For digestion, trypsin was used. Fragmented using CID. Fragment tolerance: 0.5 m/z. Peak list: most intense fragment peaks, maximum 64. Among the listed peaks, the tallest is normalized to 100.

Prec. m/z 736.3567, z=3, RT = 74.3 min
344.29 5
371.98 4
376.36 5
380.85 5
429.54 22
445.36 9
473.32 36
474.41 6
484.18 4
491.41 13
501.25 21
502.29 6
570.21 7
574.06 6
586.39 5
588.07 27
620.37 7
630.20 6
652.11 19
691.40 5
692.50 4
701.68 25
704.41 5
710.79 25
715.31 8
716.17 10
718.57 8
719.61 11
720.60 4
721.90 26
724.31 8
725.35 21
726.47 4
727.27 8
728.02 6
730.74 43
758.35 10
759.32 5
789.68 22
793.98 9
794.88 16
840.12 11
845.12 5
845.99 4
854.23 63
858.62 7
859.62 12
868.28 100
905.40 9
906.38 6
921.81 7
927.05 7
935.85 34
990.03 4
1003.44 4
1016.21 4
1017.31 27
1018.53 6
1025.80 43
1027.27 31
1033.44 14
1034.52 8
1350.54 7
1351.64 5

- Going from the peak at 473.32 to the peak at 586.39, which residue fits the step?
  Here the gap is 113.07, a match for leucine or isoleucine (L/I) with its residue mass of 113.08.

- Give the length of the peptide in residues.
  The peptide is 15 residues long.

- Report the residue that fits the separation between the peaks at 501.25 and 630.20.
  A gap of 128.95 fits glutamate (E), residue mass 129.04.

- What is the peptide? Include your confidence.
  (+229.16)-NELRDSTEQFQEYYR (0.99)

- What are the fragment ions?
  501.25	y3
630.20	y4
758.35	y5
905.40	y6
1033.44	y7
1350.54	y10
868.28	y13²⁺
344.29	b1
473.32	b2
586.39	b3
371.98	b4²⁺
429.54	b5²⁺
588.07	b8²⁺
652.11	b9²⁺
789.68	b11²⁺
854.23	b12²⁺
935.85	b13²⁺
1017.31	b14²⁺
484.18	y3-NH3
445.36	a2
725.35	b10²⁺ or b4-NH3
730.74	p-H2O³⁺
474.41	b2+i
502.29	y3+i
759.32	y5+i
906.38	y6+i
1034.52	y7+i
1351.64	y10+i

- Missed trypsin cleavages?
  Missed cleavages: 1; C-terminal to R4.

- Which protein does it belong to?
  WD repeat-containing protein 47 (Wdr47, Q8CGF6), residues 418 to 432.

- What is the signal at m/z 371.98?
  At m/z 371.98: b4²⁺, corresponding to the first 4 residues (NELR), charge 2+.

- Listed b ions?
  b1, b2, b3, b4, b5, b8, b9, b11, b12, b13 and b14.